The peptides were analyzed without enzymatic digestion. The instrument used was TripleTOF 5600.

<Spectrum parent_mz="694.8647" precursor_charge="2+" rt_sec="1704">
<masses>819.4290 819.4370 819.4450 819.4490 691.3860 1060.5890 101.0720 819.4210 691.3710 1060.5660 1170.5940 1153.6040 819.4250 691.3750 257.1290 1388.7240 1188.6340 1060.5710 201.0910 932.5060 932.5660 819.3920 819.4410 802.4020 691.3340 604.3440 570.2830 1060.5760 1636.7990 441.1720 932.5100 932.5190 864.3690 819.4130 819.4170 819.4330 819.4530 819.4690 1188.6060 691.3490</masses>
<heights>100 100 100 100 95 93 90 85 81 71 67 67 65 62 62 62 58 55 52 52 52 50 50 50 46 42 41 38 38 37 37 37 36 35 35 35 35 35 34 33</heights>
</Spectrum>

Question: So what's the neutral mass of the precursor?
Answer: First m/z − 1.00728, then × 2: 1387.715 Da.

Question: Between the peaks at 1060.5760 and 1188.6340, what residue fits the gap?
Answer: The peaks are 128.0580 apart, matching glutamine (Q) with residue mass 128.0586.

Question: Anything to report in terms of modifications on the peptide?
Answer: No, nothing to report.

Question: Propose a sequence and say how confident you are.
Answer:
  AEQQLQSTQRSL | 0.99

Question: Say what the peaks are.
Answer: 101.0720: imm Q; 1170.5940: b_10; 691.3750: y_6; 1388.7240: precursor; 1188.6340: y_10; 802.4020: y_7-NH3; 604.3440: y_5; 570.2830: b_5; 1060.5760: y_9; 932.5190: y_8; 819.4330: y_7

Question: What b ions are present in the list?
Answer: b5 and b10.

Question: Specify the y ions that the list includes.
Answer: y5, y6, y7, y8, y9 and y10.

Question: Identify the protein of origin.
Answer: TRAF3-interacting JNK-activating modulator (TRAF3IP3, Q9Y228), residues 297 to 308.

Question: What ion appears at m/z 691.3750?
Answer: The peak at m/z 691.3750 is the ion y_6, which here means the last 6 residues (STQRSL), charge 1+.